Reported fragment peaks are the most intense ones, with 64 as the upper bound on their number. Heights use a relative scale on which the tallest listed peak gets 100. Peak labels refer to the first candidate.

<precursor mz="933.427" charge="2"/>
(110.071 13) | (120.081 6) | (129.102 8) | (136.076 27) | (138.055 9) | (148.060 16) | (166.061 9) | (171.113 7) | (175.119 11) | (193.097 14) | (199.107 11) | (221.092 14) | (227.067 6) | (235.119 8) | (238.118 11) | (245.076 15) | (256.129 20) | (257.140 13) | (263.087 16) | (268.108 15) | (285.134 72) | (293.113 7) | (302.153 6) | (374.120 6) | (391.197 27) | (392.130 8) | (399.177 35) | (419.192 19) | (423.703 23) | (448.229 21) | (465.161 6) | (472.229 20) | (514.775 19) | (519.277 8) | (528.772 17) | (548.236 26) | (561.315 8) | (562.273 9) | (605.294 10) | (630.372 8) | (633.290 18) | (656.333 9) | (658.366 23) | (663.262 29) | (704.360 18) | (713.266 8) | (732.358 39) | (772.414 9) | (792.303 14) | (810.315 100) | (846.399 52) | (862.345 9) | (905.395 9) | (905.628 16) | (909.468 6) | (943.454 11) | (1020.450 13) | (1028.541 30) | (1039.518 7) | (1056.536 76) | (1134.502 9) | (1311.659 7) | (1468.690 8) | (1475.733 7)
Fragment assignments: 148.06: y1; 263.09: y2; 392.13: y3; 713.27: y6; 810.32: y7; 1020.45: y9; 1134.50: y10; 285.13: b2; 399.18: b3; 633.29: b5; 732.36: b6; 846.40: b7; 943.45: b8; 472.23: b8²⁺; 1056.54: b9; 528.77: b9²⁺; 1311.66: b12; 656.33: b12²⁺; 245.08: y2-H2O; 374.12: y3-H2O; 792.30: y7-H2O; 905.40: y8-H2O; 1039.52: b9-NH3; 257.14: a2; 605.29: a5; 704.36: a6; 1028.54: a9; 171.11: internal PT-CO; 193.10: internal GY-CO; 199.11: internal PT; 221.09: internal GY; 235.12: internal PH; 238.12: internal PTG-H2O; 256.13: internal PTG; 293.11: internal YE; 419.19: internal PTGY; 448.23: internal NPHV; 465.16: internal GYED; 548.24: internal PTGYE; 658.37: internal PHVNPL; 663.26: internal PTGYED; 110.07: imm. H; 120.08: imm. F; 136.08: imm. Y
Matches:
  FHNPHVNPLPTGYEDE | firm, 99%
Mods: none
Molecular formula: C84H116N22O27
Monoisotopic mass: 1864.8380 Da
Protein match: Cytochrome c oxidase subunit 6A1, mitochondrial (COX6A1, P13182)
Protein positions: 94-109
Precursor neutral mass: 1864.839 Da
Stretches of unproven order: F1-H2, P4-H5, T11-G12

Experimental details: The sample originates from Bos taurus. Digestion: trypsin. Fragmentation: HCD; instrument: Orbitrap Exploris 480.